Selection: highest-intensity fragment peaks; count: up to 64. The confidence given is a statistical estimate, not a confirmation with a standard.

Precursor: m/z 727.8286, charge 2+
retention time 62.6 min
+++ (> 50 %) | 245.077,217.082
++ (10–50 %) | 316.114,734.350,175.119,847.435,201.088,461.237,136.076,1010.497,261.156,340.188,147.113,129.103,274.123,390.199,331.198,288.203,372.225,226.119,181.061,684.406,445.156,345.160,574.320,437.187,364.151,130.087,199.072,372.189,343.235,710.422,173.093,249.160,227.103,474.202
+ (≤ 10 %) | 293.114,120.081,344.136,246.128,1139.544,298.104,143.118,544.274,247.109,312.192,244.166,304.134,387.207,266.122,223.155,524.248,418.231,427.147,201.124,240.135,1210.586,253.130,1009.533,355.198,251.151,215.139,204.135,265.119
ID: DEAEYIC[Carbamidomethyl]IAENK
Confidence: 99%
Modifications: carbamidomethylation on C7; Chemical formula: C61H95N15O24S; Precursor mass error: +2.2 ppm; Backbone bonds with an ion: 10 of 11; Protein: Neural cell adhesion molecule 1 (NCAM1, P13591); Measured neutral mass: 1453.643 Da; Order not shown by the fragments: D1-E2
Assignments: 129.103 -> y1-H2O, 130.087 -> y1-NH3, 136.076 -> immonium Y, 147.113 -> y1, 173.093 -> internal EA-CO, 201.088 -> internal EA, 217.082 -> a2, 245.077 -> b2, 246.128 -> internal IC[Carbamidomethyl]-CO, 261.156 -> y2, 265.119 -> internal EY-CO, 274.123 -> internal IC[Carbamidomethyl], 293.114 -> internal EY, 298.104 -> b3-H2O, 316.114 -> b3, 345.160 -> internal C[Carbamidomethyl]IA, 364.151 -> internal AEY, 372.189 -> y3-H2O, 387.207 -> internal IC[Carbamidomethyl]I, 390.199 -> y3, 427.147 -> b4-H2O, 437.187 -> internal YIC[Carbamidomethyl], 445.156 -> b4, 461.237 -> y4, 474.202 -> internal C[Carbamidomethyl]IAE, 574.320 -> y5, 734.350 -> y6, 847.435 -> y7, 1010.497 -> y8, 1139.544 -> y9, 1210.586 -> y10

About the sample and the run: Species sampled: Homo sapiens. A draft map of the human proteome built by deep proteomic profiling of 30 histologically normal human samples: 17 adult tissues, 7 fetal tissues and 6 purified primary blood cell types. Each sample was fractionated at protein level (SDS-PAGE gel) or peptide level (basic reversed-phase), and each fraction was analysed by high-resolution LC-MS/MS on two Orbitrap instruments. Conditions of this sample: clinical group: histologically normal; time: fetal; material: brain; extract: basic reversed-phase peptide fractionation; method: basic reversed-phase fractionation, LTQ Orbitrap Elite; fraction: 04. Fragmentation mode: HCD.